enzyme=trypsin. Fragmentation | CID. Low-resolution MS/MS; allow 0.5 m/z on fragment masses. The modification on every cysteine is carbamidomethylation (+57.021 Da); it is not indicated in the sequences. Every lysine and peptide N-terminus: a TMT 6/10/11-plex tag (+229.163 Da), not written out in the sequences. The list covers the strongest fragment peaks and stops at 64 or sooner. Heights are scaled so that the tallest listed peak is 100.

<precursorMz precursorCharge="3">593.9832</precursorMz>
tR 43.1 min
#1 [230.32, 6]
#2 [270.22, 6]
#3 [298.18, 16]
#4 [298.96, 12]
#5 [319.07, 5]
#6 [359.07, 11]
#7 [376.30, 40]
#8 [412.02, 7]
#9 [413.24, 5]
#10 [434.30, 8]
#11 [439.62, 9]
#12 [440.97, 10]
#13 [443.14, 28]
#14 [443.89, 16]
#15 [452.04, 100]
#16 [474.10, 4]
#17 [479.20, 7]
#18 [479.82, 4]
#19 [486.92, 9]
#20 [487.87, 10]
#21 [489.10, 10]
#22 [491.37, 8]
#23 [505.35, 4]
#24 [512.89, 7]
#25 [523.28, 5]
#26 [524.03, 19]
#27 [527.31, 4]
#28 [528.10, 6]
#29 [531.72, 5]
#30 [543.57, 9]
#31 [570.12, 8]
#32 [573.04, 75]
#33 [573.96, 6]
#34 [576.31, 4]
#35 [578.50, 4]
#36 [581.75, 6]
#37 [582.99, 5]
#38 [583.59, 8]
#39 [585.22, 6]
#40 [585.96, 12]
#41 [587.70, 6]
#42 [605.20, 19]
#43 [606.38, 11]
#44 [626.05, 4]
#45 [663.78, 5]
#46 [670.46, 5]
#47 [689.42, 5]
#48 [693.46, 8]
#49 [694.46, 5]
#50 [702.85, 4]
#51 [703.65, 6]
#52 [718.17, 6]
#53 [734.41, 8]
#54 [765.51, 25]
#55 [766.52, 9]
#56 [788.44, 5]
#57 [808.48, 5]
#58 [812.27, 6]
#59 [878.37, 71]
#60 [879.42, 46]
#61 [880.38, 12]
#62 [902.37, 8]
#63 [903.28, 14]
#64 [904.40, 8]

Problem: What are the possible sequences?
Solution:
- CVFELPAENDK: 99%

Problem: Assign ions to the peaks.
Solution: 452.04: y6²⁺ | 573.04: y8²⁺ | 878.37: b5 | 879.42: b5+i | 376.30: y1 | 765.51: b4 | 605.20: y3 | 524.03: b7²⁺ | 766.52: b4+i | 439.62: b5²⁺ | 734.41: y4 | 902.37: y6 | 491.37: y2

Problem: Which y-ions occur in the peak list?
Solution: y1, y2, y3, y4, y6 and y8.